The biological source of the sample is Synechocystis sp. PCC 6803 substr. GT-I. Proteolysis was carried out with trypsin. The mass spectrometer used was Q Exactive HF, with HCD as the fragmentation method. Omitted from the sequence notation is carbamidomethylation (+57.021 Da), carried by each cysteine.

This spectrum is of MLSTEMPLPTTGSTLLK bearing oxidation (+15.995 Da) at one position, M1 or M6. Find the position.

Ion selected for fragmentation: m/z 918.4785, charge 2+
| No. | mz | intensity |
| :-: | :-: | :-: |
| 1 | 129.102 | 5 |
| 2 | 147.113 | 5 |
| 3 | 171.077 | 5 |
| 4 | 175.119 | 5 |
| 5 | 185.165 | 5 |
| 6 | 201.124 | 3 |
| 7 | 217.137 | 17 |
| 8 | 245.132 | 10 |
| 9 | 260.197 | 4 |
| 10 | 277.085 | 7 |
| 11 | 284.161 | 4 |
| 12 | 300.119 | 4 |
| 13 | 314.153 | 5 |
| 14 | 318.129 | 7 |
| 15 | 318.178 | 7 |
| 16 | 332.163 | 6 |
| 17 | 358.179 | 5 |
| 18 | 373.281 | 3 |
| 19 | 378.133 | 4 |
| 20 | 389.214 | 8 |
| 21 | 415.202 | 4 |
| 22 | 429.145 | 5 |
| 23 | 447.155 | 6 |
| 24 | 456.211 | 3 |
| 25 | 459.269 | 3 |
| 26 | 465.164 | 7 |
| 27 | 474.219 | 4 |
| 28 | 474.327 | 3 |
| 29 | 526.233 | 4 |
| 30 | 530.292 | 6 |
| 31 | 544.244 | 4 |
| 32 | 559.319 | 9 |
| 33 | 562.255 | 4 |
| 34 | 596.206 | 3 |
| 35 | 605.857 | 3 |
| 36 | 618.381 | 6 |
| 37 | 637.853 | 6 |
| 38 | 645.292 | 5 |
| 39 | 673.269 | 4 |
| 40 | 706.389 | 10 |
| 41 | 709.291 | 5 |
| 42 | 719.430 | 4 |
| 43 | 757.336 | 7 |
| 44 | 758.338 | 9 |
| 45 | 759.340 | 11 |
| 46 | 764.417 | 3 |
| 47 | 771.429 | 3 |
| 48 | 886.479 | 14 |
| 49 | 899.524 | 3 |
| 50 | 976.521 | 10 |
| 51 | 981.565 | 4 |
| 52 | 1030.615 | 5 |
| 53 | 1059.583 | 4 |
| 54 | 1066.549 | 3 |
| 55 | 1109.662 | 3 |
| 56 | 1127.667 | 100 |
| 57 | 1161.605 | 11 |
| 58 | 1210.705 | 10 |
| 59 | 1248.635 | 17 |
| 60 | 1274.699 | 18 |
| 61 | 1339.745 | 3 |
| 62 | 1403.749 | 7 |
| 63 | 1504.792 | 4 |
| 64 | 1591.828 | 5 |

So it is M6: MLSTEM(+15.99)PLPTTGSTLLK. Compatible with b2 at 245.132, y12 at 1274.699 and y13 at 1403.749: M6. Not compatible: M1.

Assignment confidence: 99%
Annotated peaks:
y1 147.113
y2 260.197
y3 373.281
y4 474.327
y6 618.381
y7 719.430
y9++ 459.269
y10 1030.615
y11 1127.667
y12 1274.699
y12++ 637.853
y13 1403.749
y14 1504.792
y15 1591.828
b2 245.132
b3 332.163
b5 562.255
b6 709.291
y1-H2O 129.102
y9-H2O 899.524
y11-H2O 1109.662
y12-CH4SO 1210.705
y12-CH4SO++ 605.857
y13-CH4SO 1339.745
b3-H2O 314.153
b4-H2O 415.202
b5-H2O 544.244
b6-CH4SO 645.292
a2 217.137
prec-CH4SO++ 886.479
LS internal 201.124
EM(+15.99) internal 277.085
STE-H2O internal 300.119
STE internal 318.129
M(+15.99)PL internal 358.179
TEM(+15.99) internal 378.133
STEM(+15.99) internal 465.164